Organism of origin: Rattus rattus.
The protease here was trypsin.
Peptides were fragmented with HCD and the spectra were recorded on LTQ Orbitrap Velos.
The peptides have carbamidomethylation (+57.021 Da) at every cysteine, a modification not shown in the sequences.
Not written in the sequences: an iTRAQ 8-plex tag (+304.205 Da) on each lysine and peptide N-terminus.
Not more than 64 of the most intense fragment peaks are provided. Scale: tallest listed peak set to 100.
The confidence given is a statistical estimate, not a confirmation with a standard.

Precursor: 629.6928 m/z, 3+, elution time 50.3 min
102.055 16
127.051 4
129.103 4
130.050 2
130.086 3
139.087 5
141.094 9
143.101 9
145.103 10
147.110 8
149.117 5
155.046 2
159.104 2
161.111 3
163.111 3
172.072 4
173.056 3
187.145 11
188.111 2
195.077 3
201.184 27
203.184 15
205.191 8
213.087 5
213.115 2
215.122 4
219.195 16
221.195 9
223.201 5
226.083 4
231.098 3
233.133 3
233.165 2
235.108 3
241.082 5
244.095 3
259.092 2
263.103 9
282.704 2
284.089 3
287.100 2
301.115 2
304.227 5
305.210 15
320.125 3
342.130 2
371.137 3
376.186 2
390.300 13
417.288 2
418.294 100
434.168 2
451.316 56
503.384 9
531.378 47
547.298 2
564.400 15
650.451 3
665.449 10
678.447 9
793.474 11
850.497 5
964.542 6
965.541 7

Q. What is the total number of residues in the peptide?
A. The peptide is 11 residues long.

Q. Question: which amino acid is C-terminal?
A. Lysine [K].

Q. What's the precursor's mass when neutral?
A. 1886.057 Da. Working: subtract the proton mass 1.00728 from the m/z, then multiply by 3.

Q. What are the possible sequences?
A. LIFDGNEETLK
Confidence in the match: 99%

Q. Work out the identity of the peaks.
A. 102.055 -> imm E; 172.072 -> internal-GN; 173.056 -> internal-DG; 213.087 -> internal-ET-H2O; 226.083 -> internal-NE-H2O; 231.098 -> internal-ET; 235.108 -> internal-FD-CO; 241.082 -> internal-EE-H2O; 244.095 -> internal-NE; 259.092 -> internal-EE; 263.103 -> internal-FD; 282.704 -> y2 2+; 287.100 -> internal-DGN; 301.115 -> internal-GNE; 305.210 -> whole tag; 320.125 -> internal-FDG; 376.186 -> internal-IFD; 390.300 -> a1; 418.294 -> b1; 434.168 -> internal-FDGN; 451.316 -> y1; 503.384 -> a2; 531.378 -> b2; 564.400 -> y2; 650.451 -> a3; 665.449 -> y3; 678.447 -> b3; 793.474 -> b4; 850.497 -> b5; 964.542 -> b6; 965.541 -> b6 isotope

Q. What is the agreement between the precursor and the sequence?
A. Expected m/z 629.6943; deviation -2.4 ppm.

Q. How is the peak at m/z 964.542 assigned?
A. Peak at m/z 964.542, assigned b6: the first 6 residues (LIFDGN), charge 1+.

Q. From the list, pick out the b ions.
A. b1, b2, b3, b4, b5 and b6.

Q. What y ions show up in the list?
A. y1, y2 and y3.